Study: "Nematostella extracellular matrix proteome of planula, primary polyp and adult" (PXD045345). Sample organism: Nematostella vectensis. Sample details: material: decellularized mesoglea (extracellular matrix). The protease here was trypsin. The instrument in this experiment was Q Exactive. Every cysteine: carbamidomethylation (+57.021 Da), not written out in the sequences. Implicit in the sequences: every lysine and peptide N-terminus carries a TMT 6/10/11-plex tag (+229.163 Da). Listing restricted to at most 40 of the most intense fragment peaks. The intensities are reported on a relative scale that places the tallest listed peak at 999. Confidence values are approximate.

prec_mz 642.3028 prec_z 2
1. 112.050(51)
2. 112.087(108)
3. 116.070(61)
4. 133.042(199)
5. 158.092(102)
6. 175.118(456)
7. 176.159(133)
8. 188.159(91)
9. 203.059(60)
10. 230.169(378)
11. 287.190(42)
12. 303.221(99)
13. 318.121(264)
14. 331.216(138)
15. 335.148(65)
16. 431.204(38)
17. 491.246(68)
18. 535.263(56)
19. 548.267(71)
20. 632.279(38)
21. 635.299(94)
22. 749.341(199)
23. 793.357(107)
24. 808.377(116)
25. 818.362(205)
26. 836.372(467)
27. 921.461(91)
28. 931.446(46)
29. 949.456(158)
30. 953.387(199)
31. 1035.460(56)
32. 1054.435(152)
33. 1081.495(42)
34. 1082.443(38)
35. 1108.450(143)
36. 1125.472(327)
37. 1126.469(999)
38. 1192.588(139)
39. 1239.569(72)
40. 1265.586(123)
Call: TCGSNSLCR, confident
Molecular formula: C46[13C]4H87N16[15N]O18S2
Calculated mass: 1282.5961 Da
Precursor error: -3.9 ppm
Matched intensity: 60%
Cleavages seen: 8 of 8
From protein: EGF-like domain-containing protein (NEMVEDRAFT_v1g193237, A7ST24)
Species: Nematostella vectensis
Observed mass: 1282.591 Da
Ion assignments:
1. 112.050(51) n/a
2. 112.087(108) imm. R-NH3
3. 116.070(61) n/a
4. 133.042(199) imm. C(cam)
5. 158.092(102) y1-NH3+
6. 175.118(456) y1+
7. 176.159(133) n/a
8. 188.159(91) n/a
9. 203.059(60) n/a
10. 230.169(378) tag ion
11. 287.190(42) n/a
12. 303.221(99) a1+
13. 318.121(264) y2-NH3+
14. 331.216(138) b1+
15. 335.148(65) y2+
16. 431.204(38) y3-NH3+
17. 491.246(68) b2+
18. 535.263(56) y4+
19. 548.267(71) b3+
20. 632.279(38) y5-NH3+
21. 635.299(94) b4+
22. 749.341(199) b5+
23. 793.357(107) y7+
24. 808.377(116) a6+
25. 818.362(205) b6-H2O+
26. 836.372(467) b6+
27. 921.461(91) a7+
28. 931.446(46) b7-H2O+
29. 949.456(158) b7+
30. 953.387(199) y8+
31. 1035.460(56) n/a
32. 1054.435(152) n/a
33. 1081.495(42) n/a
34. 1082.443(38) n/a
35. 1108.450(143) n/a
36. 1125.472(327) n/a
37. 1126.469(999) n/a
38. 1192.588(139) n/a
39. 1239.569(72) n/a
40. 1265.586(123) n/a